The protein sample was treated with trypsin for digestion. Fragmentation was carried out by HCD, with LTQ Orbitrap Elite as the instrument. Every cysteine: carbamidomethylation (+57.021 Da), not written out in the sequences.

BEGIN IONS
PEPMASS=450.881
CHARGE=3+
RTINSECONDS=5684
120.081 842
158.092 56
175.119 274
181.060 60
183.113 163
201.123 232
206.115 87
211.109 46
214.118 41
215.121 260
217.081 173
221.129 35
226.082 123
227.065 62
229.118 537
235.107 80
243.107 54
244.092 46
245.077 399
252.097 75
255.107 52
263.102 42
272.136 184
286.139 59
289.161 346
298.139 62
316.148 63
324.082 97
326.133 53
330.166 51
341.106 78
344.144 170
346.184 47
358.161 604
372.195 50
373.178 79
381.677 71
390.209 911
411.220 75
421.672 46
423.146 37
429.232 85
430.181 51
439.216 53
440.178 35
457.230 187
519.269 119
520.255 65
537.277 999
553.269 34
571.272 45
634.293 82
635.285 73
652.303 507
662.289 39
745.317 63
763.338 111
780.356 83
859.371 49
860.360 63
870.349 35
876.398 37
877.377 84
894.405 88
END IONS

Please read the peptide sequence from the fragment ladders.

With a charge of 3+, the precursor at m/z 450.881 amounts to 1349.621 Da as a neutral molecule.

y series, read from the C-terminus, starting from water plus a proton (19.018):
y1 175.119: +156.101 = R
y2 289.161: +114.042 = N
y3 390.209: +101.048 = T
y4 537.277: +147.068 = F
y5 652.303: +115.026 = D
y6 780.356: +128.053 = Q
y7 894.405: +114.049 = N
From the last y ion to the whole peptide (MH+): 456.22 = unidentified residues

b series, reading in from the N-terminus, initial value a proton (1.007):
b2 229.118: +228.111 = tentatively D + L/I, or E + V, or M + P, order unknown
b3 358.161: +129.043 = E
b4 457.230: +99.069 = V
b5 571.272: +114.042 = N

From these steps alone: [228.111]EVNQDFTNR.

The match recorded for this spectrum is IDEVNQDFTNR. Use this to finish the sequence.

ID accounts for the 228.111 gap (calc. 228.111).
The whole peptide comes to 1349.621 Da, against 1349.621 measured.

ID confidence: almost certain
Peak identities: 120.081 -> imm(F) | 158.092 -> y1-NH3+ | 175.119 -> y1+ | 201.123 -> a2+ | 211.109 -> b2-H2O+ | 214.118 -> internal-VN | 217.081 -> internal-DE-CO | 227.065 -> internal-DE-H2O | 229.118 -> b2+ | 235.107 -> internal-DF-CO | 243.107 -> internal-NQ | 244.092 -> internal-QD | 245.077 -> internal-DE | 263.102 -> internal-DF | 272.136 -> y2-NH3+ | 289.161 -> y2+ | 326.133 -> internal-DEV-H2O | 330.166 -> a3+ | 344.144 -> internal-DEV | 358.161 -> b3+ | 372.195 -> y3-H2O+ | 381.677 -> y6-H2O++ | 390.209 -> y3+ | 429.232 -> a4+ | 439.216 -> b4-H2O+ | 457.230 -> b4+ | 519.269 -> y4-H2O+ | 520.255 -> y4-NH3+ | 537.277 -> y4+ | 571.272 -> b5+ | 634.293 -> y5-H2O+ | 652.303 -> y5+ | 763.338 -> y6-NH3+ | 780.356 -> y6+ | 876.398 -> y7-H2O+ | 877.377 -> y7-NH3+ | 894.405 -> y7+